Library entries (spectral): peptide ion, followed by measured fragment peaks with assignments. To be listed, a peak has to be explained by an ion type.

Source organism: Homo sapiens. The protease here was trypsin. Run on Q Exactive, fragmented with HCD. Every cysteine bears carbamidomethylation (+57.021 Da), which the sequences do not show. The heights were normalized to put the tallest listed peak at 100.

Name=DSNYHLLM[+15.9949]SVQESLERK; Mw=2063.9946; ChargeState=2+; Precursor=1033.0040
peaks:
m/z = 110.071 h = 15 ion = imm. H
m/z = 129.102 h = 18 ion = y1-H2O
m/z = 136.075 h = 12 ion = imm. Y
m/z = 147.113 h = 9 ion = y1
m/z = 215.139 h = 9 ion = int(LE-CO)
m/z = 243.133 h = 10 ion = int(LE)
m/z = 303.214 h = 9 ion = y2
m/z = 317.109 h = 8 ion = b3
m/z = 589.235 h = 17 ion = a5
m/z = 617.230 h = 44 ion = b5
m/z = 632.370 h = 12 ion = y5
m/z = 702.318 h = 10 ion = a6
m/z = 730.313 h = 45 ion = b6
m/z = 761.421 h = 14 ion = y6
m/z = 793.419 h = 22 ion = y13²⁺
m/z = 843.395 h = 27 ion = b7
m/z = 889.470 h = 12 ion = y7
m/z = 943.486 h = 11 ion = y16-CH4SO²⁺
m/z = 975.488 h = 13 ion = y16²⁺
m/z = 988.540 h = 10 ion = y8
m/z = 990.433 h = 7 ion = b8
m/z = 1001.002 h = 100 ion = p-CH4SO²⁺
m/z = 1023.995 h = 17 ion = p-H2O²⁺
m/z = 1024.491 h = 34 ion = p-NH3²⁺
m/z = 1075.575 h = 25 ion = y9
m/z = 1158.615 h = 24 ion = y10-CH4SO
m/z = 1222.606 h = 18 ion = y10
m/z = 1271.692 h = 33 ion = y11-CH4SO
m/z = 1335.692 h = 36 ion = y11
m/z = 1384.780 h = 24 ion = y12-CH4SO
m/z = 1448.776 h = 23 ion = y12
m/z = 1521.838 h = 10 ion = y13-CH4SO
m/z = 1585.838 h = 10 ion = y13
Confidence: firm, 99%

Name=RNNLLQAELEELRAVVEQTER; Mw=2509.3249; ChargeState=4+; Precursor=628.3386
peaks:
m/z = 101.071 h = 22 ion = imm. Q
m/z = 102.055 h = 11 ion = imm. E
m/z = 173.092 h = 4 ion = int(AE-CO)
m/z = 175.119 h = 15 ion = y1
m/z = 183.076 h = 3 ion = int(AE-H2O)
m/z = 200.103 h = 3 ion = int(QA)
m/z = 201.087 h = 9 ion = int(AE)
m/z = 215.139 h = 4 ion = int(EL-CO)
m/z = 242.149 h = 6 ion = int(LQ)
m/z = 243.134 h = 4 ion = int(EL)
m/z = 249.642 h = 17 ion = b4²⁺
m/z = 304.161 h = 2 ion = y2
m/z = 306.184 h = 14 ion = b5²⁺
m/z = 329.145 h = 4 ion = int(QAE)
m/z = 370.213 h = 8 ion = b6²⁺
m/z = 385.193 h = 61 ion = b3
m/z = 397.219 h = 3 ion = b7-NH3²⁺
m/z = 405.208 h = 6 ion = y3
m/z = 405.732 h = 9 ion = b7²⁺
m/z = 470.283 h = 19 ion = a4
m/z = 498.277 h = 100 ion = b4
m/z = 533.267 h = 15 ion = y4
m/z = 544.296 h = 4 ion = y9²⁺
m/z = 583.366 h = 16 ion = a5
m/z = 600.837 h = 26 ion = y10²⁺
m/z = 611.361 h = 72 ion = b5
m/z = 656.353 h = 3 ion = y11-H2O²⁺
m/z = 662.309 h = 15 ion = y5
m/z = 665.358 h = 29 ion = y11²⁺
m/z = 711.424 h = 4 ion = a6
m/z = 720.874 h = 6 ion = y12-H2O²⁺
m/z = 729.879 h = 63 ion = y12²⁺
m/z = 739.419 h = 32 ion = b6
m/z = 761.377 h = 16 ion = y6
m/z = 777.913 h = 2 ion = y13-NH3²⁺
m/z = 782.463 h = 6 ion = a7
m/z = 786.420 h = 78 ion = y13²⁺
m/z = 790.429 h = 3 ion = b13²⁺
m/z = 810.456 h = 16 ion = b7
m/z = 825.947 h = 6 ion = b14²⁺
m/z = 841.937 h = 11 ion = y14-H2O²⁺
m/z = 850.942 h = 48 ion = y14²⁺
m/z = 860.446 h = 3 ion = y7
m/z = 875.483 h = 5 ion = b15²⁺
m/z = 877.456 h = 3 ion = y15-H2O²⁺
m/z = 877.956 h = 4 ion = y15-NH3²⁺
m/z = 886.460 h = 91 ion = y15²⁺
m/z = 922.477 h = 4 ion = b8-NH3
m/z = 925.019 h = 3 ion = b16²⁺
m/z = 931.482 h = 6 ion = y8
m/z = 939.499 h = 21 ion = b8
m/z = 941.487 h = 13 ion = y16-H2O²⁺
m/z = 941.980 h = 29 ion = y16-NH3²⁺
m/z = 950.490 h = 47 ion = y16²⁺
m/z = 1007.032 h = 4 ion = y17²⁺
Confidence: firm, 99%

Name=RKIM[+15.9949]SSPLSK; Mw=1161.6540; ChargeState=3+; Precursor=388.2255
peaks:
m/z = 112.087 h = 7 ion = imm. R-NH3
m/z = 129.102 h = 100 ion = y1-H2O
m/z = 130.086 h = 37 ion = y1-NH3
m/z = 147.113 h = 45 ion = y1
m/z = 216.134 h = 12 ion = y2-H2O
m/z = 222.645 h = 6 ion = y4²⁺
m/z = 234.145 h = 28 ion = y2
m/z = 285.203 h = 5 ion = b2
m/z = 298.176 h = 7 ion = int(SPL)
m/z = 347.229 h = 6 ion = y3
m/z = 351.191 h = 14 ion = b6-H2O²⁺
m/z = 360.196 h = 19 ion = b6²⁺
m/z = 366.892 h = 13 ion = p-CH4SO³⁺
m/z = 399.718 h = 16 ion = b7-H2O²⁺
m/z = 408.722 h = 12 ion = b7²⁺
m/z = 444.281 h = 21 ion = y4
m/z = 531.312 h = 5 ion = y5
m/z = 618.348 h = 9 ion = y6
m/z = 655.388 h = 5 ion = b6-CH4SO
m/z = 701.377 h = 13 ion = b6-H2O
m/z = 719.385 h = 11 ion = b6
Confidence: firm, 99%

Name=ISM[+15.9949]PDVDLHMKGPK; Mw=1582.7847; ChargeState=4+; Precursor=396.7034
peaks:
m/z = 110.071 h = 100 ion = imm. H
m/z = 129.102 h = 66 ion = y1-H2O
m/z = 130.086 h = 13 ion = y1-NH3
m/z = 147.112 h = 26 ion = y1
m/z = 173.128 h = 12 ion = a2
m/z = 185.092 h = 16 ion = int(PD-CO)
m/z = 187.107 h = 20 ion = int(DV-CO)
m/z = 201.123 h = 41 ion = b2
m/z = 213.087 h = 46 ion = int(PD)
m/z = 215.102 h = 14 ion = int(DV)
m/z = 226.155 h = 11 ion = y2-H2O
m/z = 235.074 h = 38 ion = int(SM[+15.9949])
m/z = 244.165 h = 25 ion = y2
m/z = 251.150 h = 24 ion = int(LH)
m/z = 269.106 h = 15 ion = int(HM)
m/z = 283.176 h = 12 ion = y3-H2O
m/z = 284.160 h = 13 ion = y3-NH3
m/z = 301.186 h = 64 ion = y3
m/z = 330.147 h = 36 ion = b3-H2O
m/z = 348.158 h = 28 ion = b3
m/z = 349.193 h = 78 ion = y6²⁺
m/z = 360.122 h = 11 ion = int(M[+15.9949]PD)
m/z = 366.176 h = 24 ion = int(DLH)
m/z = 405.735 h = 53 ion = y7²⁺
m/z = 411.270 h = 12 ion = y4-H2O
m/z = 427.181 h = 21 ion = int(PDVD)
m/z = 429.281 h = 36 ion = y4
m/z = 454.248 h = 11 ion = y8-H2O²⁺
m/z = 454.739 h = 11 ion = y8-NH3²⁺
m/z = 463.249 h = 61 ion = y8²⁺
m/z = 512.783 h = 44 ion = y9²⁺
m/z = 560.321 h = 83 ion = y5
m/z = 570.295 h = 16 ion = y10²⁺
m/z = 609.817 h = 21 ion = y11-H2O²⁺
m/z = 618.822 h = 38 ion = y11²⁺
m/z = 697.379 h = 67 ion = y6
m/z = 810.462 h = 17 ion = y7
m/z = 925.490 h = 26 ion = y8
Confidence: firm, 99%